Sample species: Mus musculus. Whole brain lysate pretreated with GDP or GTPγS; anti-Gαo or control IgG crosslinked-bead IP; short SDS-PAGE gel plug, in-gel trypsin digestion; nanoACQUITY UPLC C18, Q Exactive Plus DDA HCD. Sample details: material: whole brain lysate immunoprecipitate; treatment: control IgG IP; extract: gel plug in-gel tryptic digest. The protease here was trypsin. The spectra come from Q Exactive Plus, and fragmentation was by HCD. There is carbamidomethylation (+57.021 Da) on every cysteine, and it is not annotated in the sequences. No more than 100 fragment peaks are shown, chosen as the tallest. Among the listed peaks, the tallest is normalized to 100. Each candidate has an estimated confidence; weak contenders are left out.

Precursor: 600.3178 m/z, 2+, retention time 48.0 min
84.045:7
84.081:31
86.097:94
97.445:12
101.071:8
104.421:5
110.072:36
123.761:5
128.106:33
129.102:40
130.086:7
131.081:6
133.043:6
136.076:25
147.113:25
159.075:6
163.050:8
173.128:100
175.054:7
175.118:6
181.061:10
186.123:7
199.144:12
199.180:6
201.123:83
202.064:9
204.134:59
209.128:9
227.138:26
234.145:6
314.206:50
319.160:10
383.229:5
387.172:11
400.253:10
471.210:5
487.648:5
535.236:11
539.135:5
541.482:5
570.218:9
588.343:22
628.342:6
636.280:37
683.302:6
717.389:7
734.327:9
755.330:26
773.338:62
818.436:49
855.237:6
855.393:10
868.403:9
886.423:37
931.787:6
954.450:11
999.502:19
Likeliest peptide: SIIIHTSEDGK
Posterior probability: 0.99
Competing matches: none
Mods: none | Calculated mass: 1198.6194 Da | Error: +1.4 ppm | Matched intensity: 67% | Bond coverage: 8 of 10 | Source protein: Cannabinoid receptor 1 (Cnr1, P47746) | Location: 317-327 | Species: Mus musculus
Peak identities: 173.128 = a2, 86.097 = imm. L/I, 201.123 = b2, 773.338 = y7, 204.134 = y2, 314.206 = b3, 129.102 = y1-H2O, 636.280 = y6, 886.423 = y8, 110.072 = imm. H, 84.081 = imm. K-NH3, 755.330 = y7-H2O, 147.113 = y1, 999.502 = y9, 535.236 = y5, 387.172 = y7 2+, 319.160 = y3, 868.403 = y8-H2O, 130.086 = y1-NH3, 186.123 = y2-H2O, 84.045 = imm. E-H2O